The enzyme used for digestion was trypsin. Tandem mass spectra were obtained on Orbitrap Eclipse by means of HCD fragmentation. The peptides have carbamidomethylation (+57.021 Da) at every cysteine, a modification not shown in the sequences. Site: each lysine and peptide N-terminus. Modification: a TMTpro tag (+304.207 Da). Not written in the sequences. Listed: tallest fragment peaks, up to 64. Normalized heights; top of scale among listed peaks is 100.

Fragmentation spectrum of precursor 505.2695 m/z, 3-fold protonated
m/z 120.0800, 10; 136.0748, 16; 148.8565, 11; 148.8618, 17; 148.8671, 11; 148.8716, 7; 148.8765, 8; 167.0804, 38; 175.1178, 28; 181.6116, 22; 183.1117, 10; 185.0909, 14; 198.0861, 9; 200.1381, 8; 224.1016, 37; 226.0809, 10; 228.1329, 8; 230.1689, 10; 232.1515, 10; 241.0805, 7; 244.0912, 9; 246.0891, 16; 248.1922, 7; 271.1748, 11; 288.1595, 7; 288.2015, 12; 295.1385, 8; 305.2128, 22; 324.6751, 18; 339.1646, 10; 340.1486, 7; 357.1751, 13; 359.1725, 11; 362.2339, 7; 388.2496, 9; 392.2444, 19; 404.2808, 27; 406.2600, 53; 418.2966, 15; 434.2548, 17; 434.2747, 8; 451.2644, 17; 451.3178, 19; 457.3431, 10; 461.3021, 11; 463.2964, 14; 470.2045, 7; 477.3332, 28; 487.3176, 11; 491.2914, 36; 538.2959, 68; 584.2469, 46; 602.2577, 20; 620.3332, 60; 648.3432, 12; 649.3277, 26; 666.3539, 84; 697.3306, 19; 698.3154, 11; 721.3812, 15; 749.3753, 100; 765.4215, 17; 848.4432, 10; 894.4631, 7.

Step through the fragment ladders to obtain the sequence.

The precursor ion (m/z 505.2695, charge 3+) has a neutral mass of 1512.787 Da.

y-ion ladder, read starting at the C-terminus, from H2O plus a proton (19.018):
y1 175.1178: +156.1000 = R
y2 288.2015: +113.0837 = L/I
y3 451.2644: +163.0629 = Y
y4 538.2959: +87.0315 = S
y5 666.3539: +128.0580 = Q
y6 765.4215: +99.0676 = V
y7 894.4631: +129.0416 = E
End of the y ladder to MH+: 619.33 = a gap that could be E + W, after taking off the terminal +304.21

Stepping through the b ions from the N-terminus, beginning from a proton (1.007):
b1 491.2914: +490.2841 = W with the terminal +304.21
b2 620.3332: +129.0418 = E
b3 749.3753: +129.0421 = E
b4 848.4432: +99.0679 = V

The peptide comes out as WEEVQSYIR, calculated mass 1512.790 Da. Caveat: nothing in these steps tells L from I.

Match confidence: confident
Ions assigned: immonium Y = 136.0748, y1 = 175.1178, int(VQ-CO) = 200.1381, int(VQ) = 228.1329, y2-NH3 = 271.1748, y2 = 288.2015, whole tag = 305.2128, y5-H2O++ = 324.6751, int(EVQ-H2O) = 339.1646, int(EVQ) = 357.1751, y3 = 451.2644, a1 = 463.2964, b1 = 491.2914, y4 = 538.2959, b2 = 620.3332, y5-H2O = 648.3432, y5-NH3 = 649.3277, y5 = 666.3539, a3 = 721.3812, b3 = 749.3753, y6 = 765.4215, b4 = 848.4432, y7 = 894.4631